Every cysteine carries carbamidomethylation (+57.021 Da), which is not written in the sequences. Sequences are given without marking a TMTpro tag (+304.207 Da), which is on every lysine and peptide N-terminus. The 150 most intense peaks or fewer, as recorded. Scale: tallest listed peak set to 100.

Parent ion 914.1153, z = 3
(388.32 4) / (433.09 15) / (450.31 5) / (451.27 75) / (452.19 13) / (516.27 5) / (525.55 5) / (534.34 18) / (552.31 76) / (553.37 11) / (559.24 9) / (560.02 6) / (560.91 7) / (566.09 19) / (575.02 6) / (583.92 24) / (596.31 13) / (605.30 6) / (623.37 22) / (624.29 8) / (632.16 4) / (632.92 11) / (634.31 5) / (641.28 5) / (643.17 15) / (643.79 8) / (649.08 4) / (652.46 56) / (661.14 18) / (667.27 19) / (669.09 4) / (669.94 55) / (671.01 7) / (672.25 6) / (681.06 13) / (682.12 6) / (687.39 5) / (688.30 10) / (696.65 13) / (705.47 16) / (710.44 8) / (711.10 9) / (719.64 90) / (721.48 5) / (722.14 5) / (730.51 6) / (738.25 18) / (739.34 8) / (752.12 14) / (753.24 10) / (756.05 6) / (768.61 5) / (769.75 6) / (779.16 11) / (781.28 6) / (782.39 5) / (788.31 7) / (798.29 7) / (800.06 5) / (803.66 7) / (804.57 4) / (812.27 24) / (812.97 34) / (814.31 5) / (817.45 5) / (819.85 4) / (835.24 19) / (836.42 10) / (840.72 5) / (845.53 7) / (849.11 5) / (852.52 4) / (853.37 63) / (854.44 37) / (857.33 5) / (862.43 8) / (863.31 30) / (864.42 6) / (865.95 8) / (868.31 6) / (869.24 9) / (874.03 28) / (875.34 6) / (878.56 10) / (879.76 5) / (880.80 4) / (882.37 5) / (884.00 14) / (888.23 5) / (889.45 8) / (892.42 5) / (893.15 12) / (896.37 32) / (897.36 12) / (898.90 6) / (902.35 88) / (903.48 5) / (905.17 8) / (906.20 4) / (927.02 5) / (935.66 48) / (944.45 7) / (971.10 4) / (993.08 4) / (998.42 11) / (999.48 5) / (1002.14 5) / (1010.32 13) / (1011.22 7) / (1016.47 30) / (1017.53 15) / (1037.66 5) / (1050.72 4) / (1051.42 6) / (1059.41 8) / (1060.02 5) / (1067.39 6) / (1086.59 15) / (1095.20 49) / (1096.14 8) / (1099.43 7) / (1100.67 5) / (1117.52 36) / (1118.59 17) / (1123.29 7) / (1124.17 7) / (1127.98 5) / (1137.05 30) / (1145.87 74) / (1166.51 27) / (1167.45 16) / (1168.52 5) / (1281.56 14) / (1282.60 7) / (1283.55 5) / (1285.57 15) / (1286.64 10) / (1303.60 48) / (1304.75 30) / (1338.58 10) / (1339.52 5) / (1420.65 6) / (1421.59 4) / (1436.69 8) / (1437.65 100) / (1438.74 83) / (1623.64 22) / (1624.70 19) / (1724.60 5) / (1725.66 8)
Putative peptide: QYANDNGVDGVWTYDDATK
Certainty: 99%
Chemical formula: C108[13C]14H180N26[15N]4O41; Calculated mass: 2739.3273 Da; Mass error: -1.2 ppm; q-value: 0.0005; Protein match: Immunoglobulin G-binding protein G (spg, P06654); Location: 328-346; Neutral mass: 2739.324 Da; Order not fixed by the main ion series: none
Interpreted peaks: b1 (433.09), y1 (451.27), y1 isotope (452.19), y2-H2O or b7 2+ (534.34), y2 (552.31), y2 isotope (553.37), y7 2+ (559.24), b8 2+ (583.92), b2 (596.31), y3-H2O (605.30), y3 (623.37), y3 isotope (624.29), b9 2+ (641.28), y8 2+ (652.46), b3 (667.27), b10 2+ (669.94), b11-H2O 2+ (710.44), b11 2+ (719.64), y10 2+ (730.51), y4 (738.25), y4 isotope (739.34), b4 (781.28), b12 2+ (812.27), y5 (853.37), y5 isotope (854.44), y13 2+ (865.95), b5 (896.37), b5 isotope (897.36), b14-H2O 2+ (935.66), b14 2+ (944.45), y6-H2O (998.42), b6 (1010.32), b6 isotope (1011.22), y6 (1016.47), y6 isotope (1017.53), b16 2+ (1059.41), b7 (1067.39), b17 2+ (1095.20), y7 (1117.52), y7 isotope (1118.59), b18 2+ (1145.87), b8 (1166.51), b8 isotope (1167.45), b9 (1281.56), b9 isotope (1282.60), y8-H2O (1285.57), y8-H2O isotope (1286.64), y8 (1303.60), y8 isotope (1304.75), b10 (1338.58), b10 isotope (1339.52), b11-NH3 (1420.65), b11-NH3 isotope (1421.59), b11 (1437.65), b11 isotope (1438.74), b12 (1623.64), b12 isotope (1624.70)

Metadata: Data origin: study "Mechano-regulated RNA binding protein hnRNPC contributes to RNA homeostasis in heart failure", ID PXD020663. The sample material stems from Homo sapiens. The study asks how extracellular matrix remodelling in heart failure changes the RNA-binding protein hnRNPC, its localisation to the sarcomeric Z-disk, and alternative splicing. The proteomics part uses hnRNPC immunoprecipitation and TMT-labelled quantitative proteomics. Proteins were proteolysed with trypsin. Fragmentation by CID; spectra measured on Orbitrap Fusion Lumos. Fragment tolerance: 0.5 m/z.